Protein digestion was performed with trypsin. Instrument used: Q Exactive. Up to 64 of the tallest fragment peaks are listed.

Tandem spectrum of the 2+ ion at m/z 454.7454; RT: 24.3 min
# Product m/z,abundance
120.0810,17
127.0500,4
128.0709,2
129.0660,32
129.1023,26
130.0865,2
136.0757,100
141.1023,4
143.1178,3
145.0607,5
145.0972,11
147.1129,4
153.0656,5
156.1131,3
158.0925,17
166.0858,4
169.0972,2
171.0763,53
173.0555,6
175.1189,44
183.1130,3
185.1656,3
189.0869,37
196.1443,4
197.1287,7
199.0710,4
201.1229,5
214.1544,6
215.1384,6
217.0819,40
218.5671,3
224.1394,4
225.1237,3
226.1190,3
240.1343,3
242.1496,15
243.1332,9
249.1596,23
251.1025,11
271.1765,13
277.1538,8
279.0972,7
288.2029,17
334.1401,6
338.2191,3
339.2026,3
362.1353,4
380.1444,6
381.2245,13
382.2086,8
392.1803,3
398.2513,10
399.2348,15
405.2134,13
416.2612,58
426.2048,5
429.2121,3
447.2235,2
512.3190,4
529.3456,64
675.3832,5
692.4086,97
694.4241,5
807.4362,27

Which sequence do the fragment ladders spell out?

Given a precursor m/z of 454.7454 and a charge of 2+, the neutral mass equals 907.476 Da.

y series, read from the C-terminus, beginning at water plus a proton (19.018):
y1 175.1189: +156.1011 = R
y2 288.2029: +113.0840 = L/I
y3 416.2612: +128.0583 = Q
y4 529.3456: +113.0844 = L/I
y5 692.4086: +163.0630 = Y
y6 807.4362: +115.0276 = D
Beyond the last y ion, up to the whole peptide (MH+): 101.05 = T

b series, N-terminal residue first, counted from a proton (1.007):
b2 217.0819: +216.0746 = a gap (could be C + L/I, or D + T, or E + S, in either order)
b3 380.1444: +163.0625 = Y

Matched to TDYIQIR, 907.476 Da calc. The masses do not tell L from I, so that choice is not read from the ladders.

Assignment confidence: confident, 99%
Peaks accounted for: y1 +R at 175.1189; y2 +I at 288.2029; y3 +Q at 416.2612; y4 +I at 529.3456; y5 +Y at 692.4086; y6 +D at 807.4362; b2 +TD at 217.0819; b3 +Y at 380.1444; y1-17 at 158.0925; y2-17 at 271.1765; y3-18 at 398.2513; y3-17 at 399.2348; y4-17 at 512.3190; y5-17 at 675.3832; b2-18 at 199.0710; b3-18 at 362.1353; a2 at 189.0869; internal-IQ-28 at 214.1544; internal-IQ at 242.1496; internal-YI-28 at 249.1596; internal-DY-28 at 251.1025; internal-YI at 277.1538; internal-DY at 279.0972; internal-DYI at 392.1803; internal-YIQ at 405.2134; imm Y at 136.0757